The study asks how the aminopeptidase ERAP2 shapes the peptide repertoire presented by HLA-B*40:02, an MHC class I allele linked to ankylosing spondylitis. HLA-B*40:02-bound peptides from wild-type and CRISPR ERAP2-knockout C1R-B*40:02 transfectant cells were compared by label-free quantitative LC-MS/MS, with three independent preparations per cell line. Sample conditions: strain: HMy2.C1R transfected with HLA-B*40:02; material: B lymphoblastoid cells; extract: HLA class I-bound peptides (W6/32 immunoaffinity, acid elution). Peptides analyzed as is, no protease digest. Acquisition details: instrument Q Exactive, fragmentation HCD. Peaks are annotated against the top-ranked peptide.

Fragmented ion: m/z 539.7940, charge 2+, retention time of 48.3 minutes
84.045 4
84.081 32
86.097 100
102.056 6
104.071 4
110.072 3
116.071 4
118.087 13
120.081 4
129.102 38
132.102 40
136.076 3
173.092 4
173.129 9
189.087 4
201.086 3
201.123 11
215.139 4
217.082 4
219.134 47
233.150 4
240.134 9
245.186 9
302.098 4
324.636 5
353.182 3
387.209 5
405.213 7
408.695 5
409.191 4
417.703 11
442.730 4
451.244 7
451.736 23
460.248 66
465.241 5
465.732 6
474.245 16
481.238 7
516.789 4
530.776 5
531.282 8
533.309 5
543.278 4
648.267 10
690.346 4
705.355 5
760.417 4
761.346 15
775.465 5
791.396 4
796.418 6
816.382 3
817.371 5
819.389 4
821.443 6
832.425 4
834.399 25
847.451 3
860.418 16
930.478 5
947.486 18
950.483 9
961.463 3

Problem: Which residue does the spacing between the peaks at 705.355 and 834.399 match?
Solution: The gap is 129.044, which matches glutamate (E), residue mass 129.043.

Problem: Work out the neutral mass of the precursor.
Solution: Neutral mass: 1077.573 Da; formula: (m/z − 1.00728) × 2.

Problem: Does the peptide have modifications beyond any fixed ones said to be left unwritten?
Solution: No, there is none to report.

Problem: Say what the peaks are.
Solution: 132.10 y1 | 245.19 y2 | 821.44 y7 | 950.48 y8 | 405.21 b3 | 533.31 b4 | 705.36 b6 | 353.18 b6²⁺ | 834.40 b7 | 417.70 b7²⁺ | 947.49 b8 | 474.25 b8²⁺ | 240.13 b2-H2O | 816.38 b7-H2O | 817.37 b7-NH3 | 408.70 b7-H2O²⁺ | 409.19 b7-NH3²⁺ | 465.24 b8-H2O²⁺ | 465.73 b8-NH3²⁺ | 531.28 parent-NH3²⁺ | 302.10 internal GDE | 84.05 imm. E-H2O | 84.08 imm. K-NH3 | 86.10 imm. L/I | 102.06 imm. E | 120.08 imm. F

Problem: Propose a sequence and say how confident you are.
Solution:
1. KEFKGDEIL 99%

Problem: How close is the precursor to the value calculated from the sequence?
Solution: The calculated value is m/z 539.7926, and the resulting error is +2.6 ppm.

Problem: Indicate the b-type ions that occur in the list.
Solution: b3, b4, b6, b7 and b8.

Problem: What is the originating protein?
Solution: RING-type E3 ubiquitin-protein ligase PPIL2 (PPIL2, Q13356), residues 213 to 221.